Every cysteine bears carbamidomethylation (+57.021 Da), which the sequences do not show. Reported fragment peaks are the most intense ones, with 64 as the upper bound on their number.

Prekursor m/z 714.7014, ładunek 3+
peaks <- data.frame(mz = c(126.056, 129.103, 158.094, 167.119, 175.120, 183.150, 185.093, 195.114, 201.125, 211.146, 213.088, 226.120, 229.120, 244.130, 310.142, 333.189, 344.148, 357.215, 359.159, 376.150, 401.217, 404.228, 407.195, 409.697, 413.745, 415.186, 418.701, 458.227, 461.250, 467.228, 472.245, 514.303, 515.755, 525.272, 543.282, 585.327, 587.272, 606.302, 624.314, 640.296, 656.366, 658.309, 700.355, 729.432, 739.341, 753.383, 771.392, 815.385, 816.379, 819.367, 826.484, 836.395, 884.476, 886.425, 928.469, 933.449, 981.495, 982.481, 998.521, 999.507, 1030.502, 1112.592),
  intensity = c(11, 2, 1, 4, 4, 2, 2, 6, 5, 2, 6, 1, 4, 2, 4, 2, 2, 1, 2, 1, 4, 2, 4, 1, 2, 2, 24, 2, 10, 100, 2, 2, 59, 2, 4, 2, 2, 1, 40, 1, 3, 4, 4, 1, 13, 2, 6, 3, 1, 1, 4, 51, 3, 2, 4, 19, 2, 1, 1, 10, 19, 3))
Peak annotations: 158.09 [y1-NH3]; 167.12 [internal-PP-CO]; 175.12 [y1]; 183.15 [internal-IP-CO]; 185.09 [internal-PD-CO]; 195.11 [internal-PP]; 201.13 [a2]; 211.15 [internal-IP]; 213.09 [internal-PD]; 229.12 [b2]; 244.13 [internal-DK]; 310.14 [internal-PPD]; 333.19 [y3]; 344.15 [internal-DDL]; 357.22 [internal-LDK]; 359.16 [internal-DKD]; 376.15 [internal-PDY]; 404.23 [y4]; 407.20 [internal-PPPD]; 409.70 [y8-H2O^2]; 415.19 [internal-DDLA]; 418.70 [y8^2]; 458.23 [y9-H2O^2]; 461.25 [y5]; 467.23 [y9^2]; 472.25 [internal-LDKD]; 515.76 [y10^2]; 585.33 [b5]; 606.30 [y6-H2O]; 624.31 [y6]; 700.36 [b6]; 739.34 [y7]; 815.39 [b7]; 819.37 [y8-NH3]; 836.40 [y8]; 928.47 [b8]; 933.45 [y9]; 981.50 [b9-H2O]; 982.48 [b9-NH3]; 999.51 [b9]; 1030.50 [y10]; 1112.59 [b10]
Peptide candidates: {"N[+0.9840]LLDKDDLAIPPPDYGAASR": "firm"}
Modifications: deamidation on N1; Formula: C94H148N24O33; Theoretical neutral mass: 2141.0641 Da; Matched intensity: 88%; Cleavages seen: 15 of 19; Protein: BAR/IMD domain-containing adapter protein 2 (BAIAP2, Q9UQB8); Protein positions: 457-476; Taxon: Homo sapiens

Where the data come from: The sample was sourced from Homo sapiens. Fragmentation: HCD.